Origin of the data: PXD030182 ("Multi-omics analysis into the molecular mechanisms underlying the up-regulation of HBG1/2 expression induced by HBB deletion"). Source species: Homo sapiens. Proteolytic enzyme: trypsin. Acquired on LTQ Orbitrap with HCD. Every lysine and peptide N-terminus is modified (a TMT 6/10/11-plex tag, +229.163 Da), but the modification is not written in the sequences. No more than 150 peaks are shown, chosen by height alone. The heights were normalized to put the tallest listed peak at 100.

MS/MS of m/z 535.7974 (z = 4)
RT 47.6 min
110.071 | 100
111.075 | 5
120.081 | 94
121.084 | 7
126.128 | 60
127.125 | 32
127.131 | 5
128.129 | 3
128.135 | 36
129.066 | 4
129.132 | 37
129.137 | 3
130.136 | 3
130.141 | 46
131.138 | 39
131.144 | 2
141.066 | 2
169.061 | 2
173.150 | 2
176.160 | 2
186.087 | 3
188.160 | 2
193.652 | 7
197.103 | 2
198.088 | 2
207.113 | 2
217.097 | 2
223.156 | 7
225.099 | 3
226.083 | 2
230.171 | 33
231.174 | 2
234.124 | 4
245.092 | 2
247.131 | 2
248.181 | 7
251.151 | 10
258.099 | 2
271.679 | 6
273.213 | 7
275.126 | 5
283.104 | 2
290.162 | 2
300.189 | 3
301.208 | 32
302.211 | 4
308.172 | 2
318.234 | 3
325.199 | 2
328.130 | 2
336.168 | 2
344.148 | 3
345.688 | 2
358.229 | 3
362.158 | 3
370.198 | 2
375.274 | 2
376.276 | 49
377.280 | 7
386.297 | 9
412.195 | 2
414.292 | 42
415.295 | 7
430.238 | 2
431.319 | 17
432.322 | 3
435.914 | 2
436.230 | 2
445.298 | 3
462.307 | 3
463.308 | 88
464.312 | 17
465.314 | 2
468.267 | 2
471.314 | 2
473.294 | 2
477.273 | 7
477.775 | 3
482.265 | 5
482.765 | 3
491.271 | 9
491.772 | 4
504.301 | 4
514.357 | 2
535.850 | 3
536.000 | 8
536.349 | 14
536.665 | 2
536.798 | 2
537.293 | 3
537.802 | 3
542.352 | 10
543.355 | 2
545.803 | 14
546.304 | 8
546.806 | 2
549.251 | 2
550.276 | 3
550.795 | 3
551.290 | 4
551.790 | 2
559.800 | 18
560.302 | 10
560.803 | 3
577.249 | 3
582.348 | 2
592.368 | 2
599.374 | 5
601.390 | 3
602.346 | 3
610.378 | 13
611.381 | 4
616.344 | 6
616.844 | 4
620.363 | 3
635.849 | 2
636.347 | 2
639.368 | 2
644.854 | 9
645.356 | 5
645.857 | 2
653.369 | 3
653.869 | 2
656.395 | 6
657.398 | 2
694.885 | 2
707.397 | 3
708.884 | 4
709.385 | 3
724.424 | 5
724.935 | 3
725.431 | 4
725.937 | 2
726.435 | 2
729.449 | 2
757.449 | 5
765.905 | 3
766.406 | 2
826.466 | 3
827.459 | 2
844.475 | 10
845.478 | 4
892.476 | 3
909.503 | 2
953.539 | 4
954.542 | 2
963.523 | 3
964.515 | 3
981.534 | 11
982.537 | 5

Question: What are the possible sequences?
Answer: {"AIQGGTSHHLGQNFSK": "secure"}

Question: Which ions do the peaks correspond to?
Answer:
376.28  y1
463.31  y2
610.38  y3
724.42  y4
909.50  y6
301.21  b1
414.29  b2
542.35  b3
599.37  b4
656.40  b5
757.45  b6
844.48  b7
981.53  b8
491.27  b8^2
559.80  b9^2
616.34  b10^2
644.85  b11^2
430.24  b11^3
708.88  b12^2
765.91  b13^2
445.30  y2-H2O
223.16  y2-H2O^2
592.37  y3-H2O
707.40  y4-NH3
892.48  y6-NH3
582.35  b4-NH3
639.37  b5-NH3
826.47  b7-H2O
963.52  b8-H2O
964.52  b8-NH3
482.27  b8-H2O^2
550.80  b9-H2O^2
551.29  b9-NH3^2
635.85  b11-H2O^2
273.21  a1
386.30  a2
514.36  a3
729.45  a6
953.54  a8
186.09  internal QG
197.10  internal SH-CO
225.10  internal SH
247.13  internal HH-CO
251.15  internal HL
275.13  internal HH
308.17  internal HLG
344.15  internal SHH-H2O
362.16  internal SHH
436.23  internal HLGQ
110.07  Imm-H
120.08  Imm-F
230.17  cleaved tag
126.13  reporter
127.13  reporter
127.13  reporter
128.13  reporter
128.14  reporter
129.13  reporter
129.14  reporter
130.14  reporter
130.14  reporter
131.14  reporter
131.14  reporter
111.08  Imm-H isotope
121.08  Imm-F isotope
231.17  cleaved tag isotope
302.21  b1 isotope
377.28  y1 isotope
415.30  b2 isotope
464.31  y2 isotope
465.31  y2 2nd isotope
482.77  b8-H2O^2 isotope
491.77  b8^2 isotope
543.36  b3 isotope
551.79  b9-NH3^2 isotope
560.30  b9^2 isotope
560.80  b9^2 2nd isotope
611.38  y3 isotope
616.84  b10^2 isotope
636.35  b11-H2O^2 isotope
645.36  b11^2 isotope
645.86  b11^2 2nd isotope
657.40  b5 isotope
709.39  b12^2 isotope
725.43  y4 isotope
726.44  y4 2nd isotope
766.41  b13^2 isotope
845.48  b7 isotope
954.54  a8 isotope
982.54  b8 isotope

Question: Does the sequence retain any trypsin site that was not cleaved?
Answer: Zero.